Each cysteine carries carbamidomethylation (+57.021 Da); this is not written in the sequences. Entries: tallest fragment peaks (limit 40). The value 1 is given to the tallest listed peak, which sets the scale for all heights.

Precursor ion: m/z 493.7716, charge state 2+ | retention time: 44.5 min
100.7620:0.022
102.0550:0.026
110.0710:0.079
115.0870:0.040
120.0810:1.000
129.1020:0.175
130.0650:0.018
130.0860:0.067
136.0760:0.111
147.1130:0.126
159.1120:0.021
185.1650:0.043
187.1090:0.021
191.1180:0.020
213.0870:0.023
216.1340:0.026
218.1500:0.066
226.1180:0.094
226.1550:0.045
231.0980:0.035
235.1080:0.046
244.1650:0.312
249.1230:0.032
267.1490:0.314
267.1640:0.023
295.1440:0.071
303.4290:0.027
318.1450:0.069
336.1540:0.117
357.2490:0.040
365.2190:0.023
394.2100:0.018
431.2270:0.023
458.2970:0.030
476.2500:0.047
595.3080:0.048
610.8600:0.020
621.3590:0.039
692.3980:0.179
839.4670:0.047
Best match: FFAYTLPK
Confidence: 0.99
Mass error: +1.4 ppm | Intensity explained: 78% | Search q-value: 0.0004 | Measured neutral mass: 985.529 Da | Residues whose order the peaks leave open: none
Assigned peaks:
imm. F: 120.08
y1-H2O: 129.10
y1-NH3: 130.09
imm. Y: 136.08
y1: 147.11
y2-H2O: 226.16
internal-AY: 235.11
y2: 244.17
a2: 267.15
b2: 295.14
internal-AYT-H2O: 318.15
internal-AYT: 336.15
y3: 357.25
y4: 458.30
y5: 621.36
y6: 692.40
y7: 839.47

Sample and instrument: Protein digestion was performed with trypsin. Recorded on Q Exactive HF-X.